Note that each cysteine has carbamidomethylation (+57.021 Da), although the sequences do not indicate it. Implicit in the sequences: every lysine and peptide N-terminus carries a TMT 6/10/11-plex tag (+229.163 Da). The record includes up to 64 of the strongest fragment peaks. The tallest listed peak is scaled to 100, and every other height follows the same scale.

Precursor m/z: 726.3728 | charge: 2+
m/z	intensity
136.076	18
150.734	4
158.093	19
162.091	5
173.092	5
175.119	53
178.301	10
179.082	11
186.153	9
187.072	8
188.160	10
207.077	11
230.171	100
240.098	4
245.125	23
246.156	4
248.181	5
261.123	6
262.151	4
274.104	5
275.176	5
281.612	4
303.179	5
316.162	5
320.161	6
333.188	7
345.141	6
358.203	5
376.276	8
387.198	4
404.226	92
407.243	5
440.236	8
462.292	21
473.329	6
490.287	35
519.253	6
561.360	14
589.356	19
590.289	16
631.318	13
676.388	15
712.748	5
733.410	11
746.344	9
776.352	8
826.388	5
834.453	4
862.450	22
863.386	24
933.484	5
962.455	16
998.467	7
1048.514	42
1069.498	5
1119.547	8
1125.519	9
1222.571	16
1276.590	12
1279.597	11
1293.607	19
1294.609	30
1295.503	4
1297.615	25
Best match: PYVSGEADAASR [high]
Modified residues: only the fixed ones
Bonds covered: 11 of 11
Species: Mus musculus
Neutral mass: 1450.731 Da
Residues the ladder does not order: none
Fragment matches: [(136.08, "Y immonium"), (158.09, "y1-NH3"), (175.12, "y1"), (187.07, "internal GE"), (230.17, "whole tag"), (245.13, "y2-NH3"), (262.15, "y2"), (274.10, "internal SGE"), (316.16, "y3-NH3"), (333.19, "y3"), (345.14, "internal SGEA"), (387.20, "y4-NH3"), (404.23, "y4"), (462.29, "a2"), (490.29, "b2"), (519.25, "y5"), (561.36, "a3"), (589.36, "b3"), (590.29, "y6"), (676.39, "b4"), (733.41, "b5"), (776.35, "y8"), (834.45, "a6"), (862.45, "b6"), (863.39, "y9"), (933.48, "b7"), (962.46, "y10"), (1048.51, "b8"), (1119.55, "b9"), (1125.52, "y11")]

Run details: Material from Mus musculus was analysed. Sample conditions: material: spinal cord, Triton X-100 insoluble fraction; extract: 0.5% Triton X-100 insoluble fraction. Proteolysis was carried out with trypsin. Analysis was carried out on Orbitrap Fusion Lumos.